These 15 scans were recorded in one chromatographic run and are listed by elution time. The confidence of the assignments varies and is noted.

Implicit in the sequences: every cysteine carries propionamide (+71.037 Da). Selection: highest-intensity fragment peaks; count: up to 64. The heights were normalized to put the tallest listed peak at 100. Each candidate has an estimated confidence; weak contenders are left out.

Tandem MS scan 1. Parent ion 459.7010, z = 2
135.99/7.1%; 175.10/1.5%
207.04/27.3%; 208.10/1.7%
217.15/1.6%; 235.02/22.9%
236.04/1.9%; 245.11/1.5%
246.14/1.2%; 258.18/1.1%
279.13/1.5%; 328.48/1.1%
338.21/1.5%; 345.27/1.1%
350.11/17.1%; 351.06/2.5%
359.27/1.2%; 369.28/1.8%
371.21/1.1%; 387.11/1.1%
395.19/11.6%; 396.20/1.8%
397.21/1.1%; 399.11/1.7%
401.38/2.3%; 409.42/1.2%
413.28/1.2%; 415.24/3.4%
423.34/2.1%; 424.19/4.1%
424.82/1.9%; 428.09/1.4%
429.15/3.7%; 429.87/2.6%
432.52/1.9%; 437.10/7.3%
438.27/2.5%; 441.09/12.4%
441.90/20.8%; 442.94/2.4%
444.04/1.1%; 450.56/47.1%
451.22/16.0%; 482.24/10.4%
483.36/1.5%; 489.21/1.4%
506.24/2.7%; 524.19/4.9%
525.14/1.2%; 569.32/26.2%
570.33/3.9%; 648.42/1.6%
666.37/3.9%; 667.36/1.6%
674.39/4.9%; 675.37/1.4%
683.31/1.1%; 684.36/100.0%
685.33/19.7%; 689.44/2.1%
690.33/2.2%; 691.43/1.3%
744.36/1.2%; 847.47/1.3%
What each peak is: y(3) (395.19); y(4) (482.24); y(5) (569.32); y(6) (684.36); y(7)²⁺ (424.19); b(2) (235.02); b(3) (350.11); b(4) (437.10); b(5) (524.19); y(6)-H2O (666.37); y(7)-H2O²⁺ (415.24); b(5)-H2O (506.24); a(2) (207.04); p-H2O²⁺ (450.56); imm(Y) (135.99); b(3) iso1 (351.06); y(3) iso1 (396.20); b(4) iso1 (438.27); y(4) iso1 (483.36); b(5) iso1 (525.14); y(5) iso1 (570.33); y(6)-H2O iso1 (667.36); y(6) iso1 (685.33)
Candidate: AYDSSGYR (prob. 99%)

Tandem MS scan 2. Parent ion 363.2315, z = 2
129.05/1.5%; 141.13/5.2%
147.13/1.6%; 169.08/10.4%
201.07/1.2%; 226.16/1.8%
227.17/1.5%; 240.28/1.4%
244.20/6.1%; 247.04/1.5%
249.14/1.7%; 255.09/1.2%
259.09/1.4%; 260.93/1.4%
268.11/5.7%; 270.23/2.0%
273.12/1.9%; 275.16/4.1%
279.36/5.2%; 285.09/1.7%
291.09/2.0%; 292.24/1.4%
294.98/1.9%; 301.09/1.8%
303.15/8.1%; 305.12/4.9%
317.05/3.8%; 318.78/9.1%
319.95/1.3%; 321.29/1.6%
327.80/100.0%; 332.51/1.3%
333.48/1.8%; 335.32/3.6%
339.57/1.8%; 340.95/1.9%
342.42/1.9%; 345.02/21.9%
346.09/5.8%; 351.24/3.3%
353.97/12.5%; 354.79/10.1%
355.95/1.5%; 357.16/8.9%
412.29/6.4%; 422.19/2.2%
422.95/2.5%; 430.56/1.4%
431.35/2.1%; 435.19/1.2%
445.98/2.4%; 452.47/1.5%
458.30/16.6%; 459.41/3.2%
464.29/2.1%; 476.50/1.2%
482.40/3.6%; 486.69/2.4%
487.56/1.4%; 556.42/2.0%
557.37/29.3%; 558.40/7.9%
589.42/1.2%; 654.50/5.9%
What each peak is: y(2) (244.20); y(3) (357.16); y(4) (458.30); y(5) (557.37); y(5)²⁺ (279.36); y(6) (654.50); y(6)²⁺ (327.80); b(2) (169.08); b(3) (268.11); b(5) (482.40); y(6)-H2O²⁺ (318.78); b(4)-H2O (351.24); b(5)-H2O (464.29); a(2) (141.13); y(4) iso1 (459.41); y(5) iso1 (558.40)
Candidate: APVTIPK (prob. 99%)

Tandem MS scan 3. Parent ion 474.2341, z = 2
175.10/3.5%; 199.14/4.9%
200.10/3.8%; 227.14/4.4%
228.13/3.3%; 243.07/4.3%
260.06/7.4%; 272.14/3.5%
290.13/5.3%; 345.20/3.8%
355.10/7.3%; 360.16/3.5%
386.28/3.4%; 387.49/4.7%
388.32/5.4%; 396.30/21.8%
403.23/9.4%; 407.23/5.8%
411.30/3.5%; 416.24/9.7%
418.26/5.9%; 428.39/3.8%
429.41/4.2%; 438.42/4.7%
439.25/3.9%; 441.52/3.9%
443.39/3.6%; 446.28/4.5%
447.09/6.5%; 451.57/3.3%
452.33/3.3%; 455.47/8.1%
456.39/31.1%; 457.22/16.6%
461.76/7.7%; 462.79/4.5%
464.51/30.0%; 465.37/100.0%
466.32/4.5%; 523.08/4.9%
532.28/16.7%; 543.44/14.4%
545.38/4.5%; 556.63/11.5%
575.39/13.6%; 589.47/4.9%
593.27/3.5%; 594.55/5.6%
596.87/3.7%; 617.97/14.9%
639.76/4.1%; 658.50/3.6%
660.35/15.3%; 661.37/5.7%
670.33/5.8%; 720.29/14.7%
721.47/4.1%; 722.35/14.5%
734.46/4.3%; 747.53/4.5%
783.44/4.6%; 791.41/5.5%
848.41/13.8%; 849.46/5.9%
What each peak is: y(1) (175.10); y(2) (290.13); y(3) (403.23); y(4) (532.28); y(5) (660.35); y(6) (791.41); y(6)²⁺ (396.30); y(7) (848.41); b(4) (416.24); b(5) (545.38); y(2)-H2O (272.14); y(3)-NH3 (386.28); a(3) (260.06); p-H2O²⁺ (465.37); y(5) iso1 (661.37); y(7) iso1 (849.46)
Candidate: VGMQELDR (prob. 99%)

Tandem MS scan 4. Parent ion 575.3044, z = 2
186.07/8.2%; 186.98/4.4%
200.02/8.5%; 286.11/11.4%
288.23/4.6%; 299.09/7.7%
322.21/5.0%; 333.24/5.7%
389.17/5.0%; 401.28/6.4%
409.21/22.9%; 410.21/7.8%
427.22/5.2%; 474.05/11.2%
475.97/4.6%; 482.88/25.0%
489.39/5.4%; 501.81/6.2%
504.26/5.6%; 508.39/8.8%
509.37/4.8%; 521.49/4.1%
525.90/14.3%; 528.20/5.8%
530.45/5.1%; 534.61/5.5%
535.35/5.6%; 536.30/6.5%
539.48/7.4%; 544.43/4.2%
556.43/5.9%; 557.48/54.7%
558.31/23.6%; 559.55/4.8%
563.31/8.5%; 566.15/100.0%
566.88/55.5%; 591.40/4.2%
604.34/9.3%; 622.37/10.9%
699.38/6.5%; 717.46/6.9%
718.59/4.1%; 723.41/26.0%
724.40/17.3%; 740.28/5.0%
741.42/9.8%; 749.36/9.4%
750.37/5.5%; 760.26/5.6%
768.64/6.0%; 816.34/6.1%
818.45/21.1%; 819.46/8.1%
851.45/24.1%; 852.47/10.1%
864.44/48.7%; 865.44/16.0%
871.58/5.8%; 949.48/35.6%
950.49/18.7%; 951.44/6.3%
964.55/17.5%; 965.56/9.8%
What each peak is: y(2) (322.21); y(4) (508.39); y(5) (622.37); y(6) (723.41); y(7) (851.45); y(8) (964.55); y(8)²⁺ (482.88); b(2) (186.07); b(3) (299.09); b(4) (427.22); b(5) (528.20); b(7) (741.42); y(5)-H2O (604.34); y(3) or b(4)-H2O (409.21); p-H2O²⁺ (566.15); y(7) iso1 (852.47); y(8) iso1 (965.56)
Candidate: GQLQTNVSFR (prob. 99%)

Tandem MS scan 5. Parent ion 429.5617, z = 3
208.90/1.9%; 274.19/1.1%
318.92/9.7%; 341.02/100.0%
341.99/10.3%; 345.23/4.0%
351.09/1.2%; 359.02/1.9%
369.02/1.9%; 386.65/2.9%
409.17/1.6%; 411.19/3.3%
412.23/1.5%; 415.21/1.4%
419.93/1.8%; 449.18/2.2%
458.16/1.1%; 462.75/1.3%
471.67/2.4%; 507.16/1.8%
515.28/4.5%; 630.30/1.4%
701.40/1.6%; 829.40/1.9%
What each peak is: y(8)²⁺ (471.67); y(9)²⁺ (515.28); b(3) (345.23); b(7)²⁺ (386.65)
Candidate: QESQQVALDLR (prob. 60%); else none of these (prob. 40%)

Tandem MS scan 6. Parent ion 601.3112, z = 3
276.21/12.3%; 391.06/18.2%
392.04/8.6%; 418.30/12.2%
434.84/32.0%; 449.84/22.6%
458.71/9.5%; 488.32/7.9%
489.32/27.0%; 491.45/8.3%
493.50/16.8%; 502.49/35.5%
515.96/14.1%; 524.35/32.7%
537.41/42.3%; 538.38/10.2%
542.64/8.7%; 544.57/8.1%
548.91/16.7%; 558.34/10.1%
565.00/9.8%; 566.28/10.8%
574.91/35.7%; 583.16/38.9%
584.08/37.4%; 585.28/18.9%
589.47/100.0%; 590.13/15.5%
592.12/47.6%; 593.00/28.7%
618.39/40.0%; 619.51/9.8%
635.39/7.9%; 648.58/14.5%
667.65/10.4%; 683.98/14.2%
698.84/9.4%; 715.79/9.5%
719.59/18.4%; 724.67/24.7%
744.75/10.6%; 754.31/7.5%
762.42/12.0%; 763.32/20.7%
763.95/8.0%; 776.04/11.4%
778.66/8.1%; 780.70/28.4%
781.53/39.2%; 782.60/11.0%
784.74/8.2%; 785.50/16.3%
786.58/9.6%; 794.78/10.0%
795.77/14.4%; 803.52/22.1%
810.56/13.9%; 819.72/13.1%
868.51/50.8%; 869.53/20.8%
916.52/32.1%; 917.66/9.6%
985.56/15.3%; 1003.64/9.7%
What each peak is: y(4) (418.30); y(5) (489.32); y(6) (618.39); y(7) (781.53); y(8) (868.51); y(8)²⁺ (434.84); y(9)²⁺ (491.45); y(13)²⁺ (698.84); y(14)²⁺ (780.70); b(7)-H2O (803.52); b(9)-H2O²⁺ (502.49); y(6) iso1 (619.51); y(7) iso1 (782.60); y(8) iso1 (869.53)
Candidate: ELYKEGTISYEAALSK (prob. 99%)

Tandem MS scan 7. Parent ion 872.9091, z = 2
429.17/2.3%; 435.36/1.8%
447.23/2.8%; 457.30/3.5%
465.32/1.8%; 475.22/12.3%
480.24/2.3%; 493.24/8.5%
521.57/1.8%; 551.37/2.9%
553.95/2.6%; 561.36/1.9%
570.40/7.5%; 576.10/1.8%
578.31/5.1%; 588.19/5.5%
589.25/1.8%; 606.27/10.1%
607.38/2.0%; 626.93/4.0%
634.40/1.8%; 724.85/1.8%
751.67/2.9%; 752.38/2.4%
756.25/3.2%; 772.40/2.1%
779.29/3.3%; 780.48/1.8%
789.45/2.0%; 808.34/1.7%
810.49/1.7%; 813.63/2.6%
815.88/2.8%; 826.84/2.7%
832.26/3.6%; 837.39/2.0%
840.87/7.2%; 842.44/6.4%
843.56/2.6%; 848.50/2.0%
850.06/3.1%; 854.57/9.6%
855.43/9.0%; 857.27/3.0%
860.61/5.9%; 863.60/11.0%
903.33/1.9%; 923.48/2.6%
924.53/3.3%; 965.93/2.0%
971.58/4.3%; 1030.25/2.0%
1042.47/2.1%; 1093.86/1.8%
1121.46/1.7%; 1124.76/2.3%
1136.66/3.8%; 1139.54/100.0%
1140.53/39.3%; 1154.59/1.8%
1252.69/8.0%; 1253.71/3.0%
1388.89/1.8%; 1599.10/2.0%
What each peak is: y(4) (480.24); y(5) (551.37); y(8) (842.44); y(9) (971.58); y(10) (1042.47); y(11) (1139.54); y(11)²⁺ (570.40); y(12) (1252.69); y(12)²⁺ (626.93); b(4) (493.24); b(5) (606.27); b(4)-H2O (475.22); a(5) (578.31); p-H2O²⁺ (863.60); b(5) iso1 (607.38); y(8) iso1 (843.56); y(11) iso1 (1140.53); y(12) iso1 (1253.71)
Candidate: EISYIPAEGYAAGEM[+15.9949]K (prob. 99%)

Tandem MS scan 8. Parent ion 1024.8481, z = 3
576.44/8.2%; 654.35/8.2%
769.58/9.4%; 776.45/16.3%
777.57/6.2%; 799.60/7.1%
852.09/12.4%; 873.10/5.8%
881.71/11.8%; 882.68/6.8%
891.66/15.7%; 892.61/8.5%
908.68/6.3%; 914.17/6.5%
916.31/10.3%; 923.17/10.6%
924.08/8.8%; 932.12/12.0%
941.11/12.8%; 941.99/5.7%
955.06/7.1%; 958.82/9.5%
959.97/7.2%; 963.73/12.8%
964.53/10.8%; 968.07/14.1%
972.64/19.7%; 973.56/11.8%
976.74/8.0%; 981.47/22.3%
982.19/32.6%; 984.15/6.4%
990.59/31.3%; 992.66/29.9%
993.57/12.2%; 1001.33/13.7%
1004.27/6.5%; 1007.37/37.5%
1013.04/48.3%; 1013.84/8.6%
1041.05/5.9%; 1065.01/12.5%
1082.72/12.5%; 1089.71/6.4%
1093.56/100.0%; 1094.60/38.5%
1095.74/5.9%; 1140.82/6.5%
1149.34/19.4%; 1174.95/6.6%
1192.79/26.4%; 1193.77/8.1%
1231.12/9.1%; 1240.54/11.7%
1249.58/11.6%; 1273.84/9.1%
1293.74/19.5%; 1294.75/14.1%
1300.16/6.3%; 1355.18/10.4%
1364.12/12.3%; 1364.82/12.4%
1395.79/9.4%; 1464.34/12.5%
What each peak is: y(5) (576.44); y(7) (776.45); y(8) (891.66); y(9) (992.66); y(10) (1093.56); y(12) (1293.74); b(6) (654.35); b(7) (769.58); b(13) (1273.84); b(20)²⁺ (941.11); b(21)²⁺ (990.59); b(22)²⁺ (1041.05); b(24)²⁺ (1149.34); b(26)²⁺ (1249.58); b(28)²⁺ (1364.12); y(21)-H2O²⁺ (984.15); b(19)-H2O²⁺ (881.71); b(20)-H2O²⁺ (932.12); b(23)-H2O²⁺ (1082.72); y(11) or b(25)²⁺ (1192.79); y(7) iso1 (777.57); y(8) iso1 (892.61); y(9) iso1 (993.57); y(10) iso1 (1094.60); y(12) iso1 (1294.75)
Candidate: LRDIGVDFATGGAGSSSSTTVTTDSITQSLK (prob. 90%)

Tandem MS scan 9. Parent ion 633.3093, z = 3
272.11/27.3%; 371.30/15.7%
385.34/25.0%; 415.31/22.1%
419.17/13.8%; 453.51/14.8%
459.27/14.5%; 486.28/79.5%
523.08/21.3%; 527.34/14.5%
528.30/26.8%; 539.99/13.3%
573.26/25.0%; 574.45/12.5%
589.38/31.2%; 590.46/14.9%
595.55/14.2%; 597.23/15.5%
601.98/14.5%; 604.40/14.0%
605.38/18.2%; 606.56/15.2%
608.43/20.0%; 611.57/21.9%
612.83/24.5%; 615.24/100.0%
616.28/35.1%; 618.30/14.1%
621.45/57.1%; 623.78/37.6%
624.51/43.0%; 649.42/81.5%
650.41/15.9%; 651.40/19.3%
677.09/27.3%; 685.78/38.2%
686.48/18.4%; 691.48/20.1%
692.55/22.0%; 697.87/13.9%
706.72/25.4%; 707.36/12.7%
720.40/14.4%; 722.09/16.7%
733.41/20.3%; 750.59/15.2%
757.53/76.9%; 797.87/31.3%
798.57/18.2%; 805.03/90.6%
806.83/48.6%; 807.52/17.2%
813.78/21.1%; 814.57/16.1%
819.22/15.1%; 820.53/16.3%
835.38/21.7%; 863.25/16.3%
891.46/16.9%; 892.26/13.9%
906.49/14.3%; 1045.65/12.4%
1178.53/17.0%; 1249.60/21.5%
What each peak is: y(2) (272.11); y(3) (385.34); y(4) (486.28); y(5) (649.42); y(6) (720.40); y(7) (835.38); y(8) (906.49); y(10)²⁺ (539.99); y(11)²⁺ (604.40); y(12)²⁺ (685.78); y(14)²⁺ (806.83); b(4) (415.31); b(5) (528.30); b(6) (691.48); b(7) (820.53); b(8) (891.46); b(11) (1178.53); b(12) (1249.60); b(13)²⁺ (706.72); b(14)²⁺ (757.53); b(15)²⁺ (813.78); b(13)-H2O²⁺ (697.87); b(15)-H2O²⁺ (805.03); y(5) iso1 (650.41)
Candidate: DGIEIYEATADAYTIPR (prob. 99%)

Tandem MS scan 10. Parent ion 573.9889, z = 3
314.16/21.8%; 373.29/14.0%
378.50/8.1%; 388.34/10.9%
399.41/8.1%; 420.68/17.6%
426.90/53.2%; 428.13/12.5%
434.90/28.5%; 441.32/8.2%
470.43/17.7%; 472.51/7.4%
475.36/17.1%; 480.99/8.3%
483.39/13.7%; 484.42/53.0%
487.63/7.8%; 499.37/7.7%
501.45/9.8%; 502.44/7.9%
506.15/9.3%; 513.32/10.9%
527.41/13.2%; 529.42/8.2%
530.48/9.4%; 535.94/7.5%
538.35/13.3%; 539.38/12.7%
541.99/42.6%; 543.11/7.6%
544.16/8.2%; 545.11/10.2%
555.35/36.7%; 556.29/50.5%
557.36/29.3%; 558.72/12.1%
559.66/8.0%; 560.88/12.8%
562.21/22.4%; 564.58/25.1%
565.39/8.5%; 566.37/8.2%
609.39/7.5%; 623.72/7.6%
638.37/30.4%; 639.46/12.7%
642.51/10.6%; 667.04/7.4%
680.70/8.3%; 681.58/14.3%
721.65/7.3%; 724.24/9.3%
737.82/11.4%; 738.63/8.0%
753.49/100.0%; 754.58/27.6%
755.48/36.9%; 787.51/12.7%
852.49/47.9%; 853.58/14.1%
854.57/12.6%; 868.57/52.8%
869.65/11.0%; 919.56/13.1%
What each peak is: y(4) (388.34); y(5) (475.36); y(6) (638.37); y(8) (852.49); y(8)²⁺ (426.90); y(9)²⁺ (483.39); b(5) (527.41); b(7) (755.48); b(7)²⁺ (378.50); b(8) (868.57); b(8)²⁺ (434.90); b(9)²⁺ (484.42); b(10)²⁺ (541.99); b(12)²⁺ (667.04); b(15)²⁺ (787.51); a(5) (499.37); y(7) or y(14)²⁺ (753.49); y(6) iso1 (639.46); y(8) iso1 (853.58); b(8) iso1 (869.65)
Candidate: VDKLADILVDYSAAVK (prob. 99%)

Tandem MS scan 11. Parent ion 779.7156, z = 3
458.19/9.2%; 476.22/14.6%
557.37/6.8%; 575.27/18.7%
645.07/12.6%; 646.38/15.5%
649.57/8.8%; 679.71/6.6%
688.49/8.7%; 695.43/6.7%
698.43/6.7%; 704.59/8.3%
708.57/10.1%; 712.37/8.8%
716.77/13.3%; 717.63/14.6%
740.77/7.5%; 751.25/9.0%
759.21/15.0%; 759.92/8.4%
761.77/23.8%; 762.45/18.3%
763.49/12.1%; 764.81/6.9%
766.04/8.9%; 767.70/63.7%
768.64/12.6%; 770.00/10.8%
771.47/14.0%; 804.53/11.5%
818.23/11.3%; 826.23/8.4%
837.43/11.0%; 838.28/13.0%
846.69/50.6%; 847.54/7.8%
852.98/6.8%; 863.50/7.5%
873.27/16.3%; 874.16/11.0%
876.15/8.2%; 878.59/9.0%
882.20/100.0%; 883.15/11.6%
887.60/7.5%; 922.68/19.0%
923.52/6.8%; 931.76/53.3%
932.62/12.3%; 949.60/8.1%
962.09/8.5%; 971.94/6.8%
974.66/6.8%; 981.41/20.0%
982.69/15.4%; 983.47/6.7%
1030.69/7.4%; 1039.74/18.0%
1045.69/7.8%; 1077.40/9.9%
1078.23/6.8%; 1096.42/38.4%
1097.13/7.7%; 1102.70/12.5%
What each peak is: y(11) (1102.70); y(12)²⁺ (645.07); y(13)²⁺ (688.49); y(15)²⁺ (767.70); y(16)²⁺ (818.23); y(17)²⁺ (846.69); y(18)²⁺ (882.20); y(20)²⁺ (981.41); b(5) (476.22); b(6) (575.27); b(7) (646.38); b(9) (804.53); b(22)²⁺ (1039.74); b(23)²⁺ (1096.42); b(5)-H2O (458.19); b(10)-H2O (887.60); b(22)-H2O²⁺ (1030.69); y(19)²⁺ or y(9) (931.76)
Candidate: DGGFVVAGTTGSWGNGDSDALLIK (prob. 99%)

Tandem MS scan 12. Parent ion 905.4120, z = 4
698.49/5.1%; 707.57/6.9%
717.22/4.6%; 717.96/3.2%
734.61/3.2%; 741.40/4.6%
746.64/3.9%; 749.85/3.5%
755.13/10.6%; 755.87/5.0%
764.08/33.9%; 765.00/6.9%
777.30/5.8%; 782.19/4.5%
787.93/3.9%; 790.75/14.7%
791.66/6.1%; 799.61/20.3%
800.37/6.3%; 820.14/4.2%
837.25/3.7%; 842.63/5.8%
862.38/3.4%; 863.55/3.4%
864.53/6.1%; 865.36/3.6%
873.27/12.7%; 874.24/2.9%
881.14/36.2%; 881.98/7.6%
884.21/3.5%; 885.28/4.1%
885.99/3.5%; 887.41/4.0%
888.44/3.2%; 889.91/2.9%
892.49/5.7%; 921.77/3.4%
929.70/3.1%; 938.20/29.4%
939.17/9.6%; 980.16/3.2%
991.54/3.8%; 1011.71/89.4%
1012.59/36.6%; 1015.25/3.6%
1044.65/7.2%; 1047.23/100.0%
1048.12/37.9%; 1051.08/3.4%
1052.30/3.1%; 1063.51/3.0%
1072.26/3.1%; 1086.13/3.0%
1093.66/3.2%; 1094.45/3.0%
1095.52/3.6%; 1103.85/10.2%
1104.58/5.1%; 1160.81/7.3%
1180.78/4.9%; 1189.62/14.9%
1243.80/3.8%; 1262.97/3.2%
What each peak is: y(8) (892.49); y(9) (991.54); y(16)²⁺ (881.14); y(17)²⁺ (938.20); y(18)²⁺ (1011.71); y(19)²⁺ (1047.23); y(20)²⁺ (1103.85); b(9) (1095.52); b(13)²⁺ (764.08); b(14)²⁺ (799.61); b(15)²⁺ (873.27)
Candidate: YYHVNADMTFGNLAFNPDDYHAAVDEVIAAM[+15.9949]K (prob. 90%)

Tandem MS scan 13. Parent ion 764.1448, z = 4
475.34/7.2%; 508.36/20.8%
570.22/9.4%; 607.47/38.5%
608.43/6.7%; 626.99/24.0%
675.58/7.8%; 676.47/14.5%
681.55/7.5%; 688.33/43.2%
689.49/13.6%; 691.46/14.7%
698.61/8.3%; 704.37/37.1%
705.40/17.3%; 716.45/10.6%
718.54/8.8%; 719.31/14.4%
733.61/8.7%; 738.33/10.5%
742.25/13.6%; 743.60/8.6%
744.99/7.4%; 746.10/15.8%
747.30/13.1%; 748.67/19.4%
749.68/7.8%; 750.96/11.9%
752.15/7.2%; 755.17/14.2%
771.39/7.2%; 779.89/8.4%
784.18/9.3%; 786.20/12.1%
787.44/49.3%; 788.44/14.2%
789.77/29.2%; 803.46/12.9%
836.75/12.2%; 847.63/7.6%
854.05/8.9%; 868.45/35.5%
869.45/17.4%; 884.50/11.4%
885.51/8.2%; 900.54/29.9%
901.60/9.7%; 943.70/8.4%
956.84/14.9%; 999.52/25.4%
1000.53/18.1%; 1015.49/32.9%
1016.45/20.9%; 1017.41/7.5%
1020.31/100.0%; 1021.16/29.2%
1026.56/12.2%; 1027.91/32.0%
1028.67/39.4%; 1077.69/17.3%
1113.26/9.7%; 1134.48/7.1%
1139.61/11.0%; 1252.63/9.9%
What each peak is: y(6) (688.33); y(7) (787.44); y(8) (900.54); y(11)²⁺ (607.47); y(19)²⁺ (1020.31); b(8) (868.45); b(9) (1015.49); b(20)²⁺ (1077.69); b(7)-NH3 (738.33); b(16)-H2O²⁺ (847.63); y(6) iso1 (689.49); y(7) iso1 (788.44); b(8) iso1 (869.45); y(8) iso1 (901.60); b(9) iso1 (1016.45)
Candidate: LPQGVEMIM[+15.9949]PGDNITVEAELIVPIAMEK (prob. 70%); else LPQGVEM[+15.9949]IMPGDNITVEAELIVPIAMEK (prob. 20%)
Too few site-determining ions to place the modification firmly.

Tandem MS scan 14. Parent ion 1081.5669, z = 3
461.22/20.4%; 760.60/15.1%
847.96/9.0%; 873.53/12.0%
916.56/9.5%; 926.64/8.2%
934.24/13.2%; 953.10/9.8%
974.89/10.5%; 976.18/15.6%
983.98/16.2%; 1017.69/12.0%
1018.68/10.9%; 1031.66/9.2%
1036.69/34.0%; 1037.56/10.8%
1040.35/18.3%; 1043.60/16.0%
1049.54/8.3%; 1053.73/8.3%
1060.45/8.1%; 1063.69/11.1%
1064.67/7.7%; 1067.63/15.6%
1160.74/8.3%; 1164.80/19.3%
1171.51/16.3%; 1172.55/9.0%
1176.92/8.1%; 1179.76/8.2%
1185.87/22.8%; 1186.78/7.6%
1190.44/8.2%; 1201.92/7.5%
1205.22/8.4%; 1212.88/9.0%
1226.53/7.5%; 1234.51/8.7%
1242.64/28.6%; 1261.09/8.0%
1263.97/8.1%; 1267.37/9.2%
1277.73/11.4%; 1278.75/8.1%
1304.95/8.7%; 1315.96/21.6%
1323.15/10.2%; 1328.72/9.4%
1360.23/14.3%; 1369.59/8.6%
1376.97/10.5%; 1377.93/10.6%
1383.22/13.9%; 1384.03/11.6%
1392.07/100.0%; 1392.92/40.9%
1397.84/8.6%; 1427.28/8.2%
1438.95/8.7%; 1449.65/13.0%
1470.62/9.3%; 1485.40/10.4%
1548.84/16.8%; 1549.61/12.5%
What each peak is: y(4) (461.22); y(7) (760.60); y(8) (873.53); y(10) (1164.80); y(11) (1277.73); y(12) (1376.97); b(9) (1043.60); b(10) (1171.51); b(13) (1438.95); b(17)²⁺ (934.24); b(18)²⁺ (983.98); b(19)²⁺ (1040.35); b(21)²⁺ (1185.87); b(22)²⁺ (1242.64); b(25)²⁺ (1392.07); b(26)²⁺ (1449.65); b(21)-H2O²⁺ (1176.92); a(8) (916.56); y(9) or y(19)²⁺ (1036.69); b(28)²⁺ or y(28)-H2O²⁺ (1548.84); b(10) iso1 (1172.55); y(11) iso1 (1278.75); y(12) iso1 (1377.93)
Candidate: KMEQDLAQVQPVATEVVVLQYIDAIDAQK (prob. 90%)

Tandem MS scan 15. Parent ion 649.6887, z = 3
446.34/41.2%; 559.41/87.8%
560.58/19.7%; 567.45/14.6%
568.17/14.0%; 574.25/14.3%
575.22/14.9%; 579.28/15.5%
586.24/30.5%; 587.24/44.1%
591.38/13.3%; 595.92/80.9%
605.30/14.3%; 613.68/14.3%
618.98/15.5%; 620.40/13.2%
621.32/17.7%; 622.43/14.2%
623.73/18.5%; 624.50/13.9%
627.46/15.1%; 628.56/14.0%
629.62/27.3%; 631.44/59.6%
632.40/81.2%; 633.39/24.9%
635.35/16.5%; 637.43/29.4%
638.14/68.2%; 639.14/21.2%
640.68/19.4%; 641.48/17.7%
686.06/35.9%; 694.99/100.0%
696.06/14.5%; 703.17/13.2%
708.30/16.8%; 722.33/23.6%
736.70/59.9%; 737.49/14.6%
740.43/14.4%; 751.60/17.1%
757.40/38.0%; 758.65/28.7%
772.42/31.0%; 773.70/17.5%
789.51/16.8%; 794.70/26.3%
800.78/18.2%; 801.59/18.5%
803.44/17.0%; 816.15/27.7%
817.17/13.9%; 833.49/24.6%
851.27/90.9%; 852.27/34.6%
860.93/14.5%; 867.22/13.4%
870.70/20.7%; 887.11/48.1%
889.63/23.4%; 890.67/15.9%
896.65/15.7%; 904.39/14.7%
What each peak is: y(4) (446.34); y(5) (559.41); y(7) (772.42); y(11)²⁺ (595.92); y(15)²⁺ (803.44); b(7) (757.40); b(13)²⁺ (694.99); b(14)²⁺ (751.60); b(15)²⁺ (816.15); b(17)²⁺ (887.11); b(13)-H2O²⁺ (686.06); y(5) iso1 (560.58)
Candidate: LDITTNVLGTFNVLEAAR (prob. 90%)

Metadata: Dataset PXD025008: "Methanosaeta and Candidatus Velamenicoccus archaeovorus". Metaproteomics of a methanogenic limonene-degrading enrichment culture containing Methanosaeta and the Omnitrophica (OP3) epibiont Candidatus Velamenicoccus archaeovorus, to study its predatory metabolism. Two replicate cultures were split by differential centrifugation into three cell fractions (10kS cells, 100S aggregates, 100S cells), each separated by SDS-PAGE into 10 gel slices. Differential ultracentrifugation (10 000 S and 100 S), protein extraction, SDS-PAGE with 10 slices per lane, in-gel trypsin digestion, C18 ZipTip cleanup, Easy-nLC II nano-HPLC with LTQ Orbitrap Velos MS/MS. Digestion enzyme: trypsin. For these measurements the instrument was LTQ Orbitrap Velos and fragmentation was done by CID. Fragments were measured at unit resolution, so match them within 0.5 m/z.